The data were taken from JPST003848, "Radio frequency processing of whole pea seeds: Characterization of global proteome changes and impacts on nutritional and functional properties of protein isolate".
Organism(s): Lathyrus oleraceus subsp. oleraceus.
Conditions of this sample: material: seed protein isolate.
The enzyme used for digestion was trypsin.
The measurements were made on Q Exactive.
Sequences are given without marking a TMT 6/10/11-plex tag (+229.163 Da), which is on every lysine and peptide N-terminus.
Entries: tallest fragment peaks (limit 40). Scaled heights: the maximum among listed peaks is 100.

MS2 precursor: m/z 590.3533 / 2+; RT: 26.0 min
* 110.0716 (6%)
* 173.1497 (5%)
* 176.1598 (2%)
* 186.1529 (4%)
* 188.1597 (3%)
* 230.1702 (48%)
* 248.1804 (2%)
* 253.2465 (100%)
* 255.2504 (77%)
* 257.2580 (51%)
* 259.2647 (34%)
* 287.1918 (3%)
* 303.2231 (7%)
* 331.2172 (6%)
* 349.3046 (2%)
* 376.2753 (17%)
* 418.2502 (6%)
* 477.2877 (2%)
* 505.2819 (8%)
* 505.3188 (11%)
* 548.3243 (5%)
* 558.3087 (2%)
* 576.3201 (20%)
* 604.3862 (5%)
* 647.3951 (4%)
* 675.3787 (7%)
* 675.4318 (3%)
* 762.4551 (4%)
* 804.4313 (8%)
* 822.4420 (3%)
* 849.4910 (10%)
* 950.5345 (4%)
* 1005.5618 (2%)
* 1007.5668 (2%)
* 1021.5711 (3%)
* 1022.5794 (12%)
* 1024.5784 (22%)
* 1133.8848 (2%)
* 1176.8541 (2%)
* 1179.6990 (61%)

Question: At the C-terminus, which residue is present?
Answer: K = lysine.

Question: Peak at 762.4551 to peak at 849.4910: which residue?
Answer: gap=87.0359; residue=serine (S); residue mass=87.0320

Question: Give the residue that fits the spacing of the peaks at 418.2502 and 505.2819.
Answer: Peak-to-peak difference 87.0317; matches serine (S), residue mass 87.0320.

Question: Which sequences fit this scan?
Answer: TSSAVEK (firm, 99%)

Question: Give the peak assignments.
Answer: 230.17 cleaved tag, 303.22 a1, 331.22 b1, 376.28 y1, 418.25 b2, 477.29 a3, 505.28 b3, 505.32 y2, 548.32 a4, 558.31 b4-H2O, 576.32 b4, 604.39 y3, 762.46 y5, 804.43 b6, 849.49 y6, 1179.70 precursor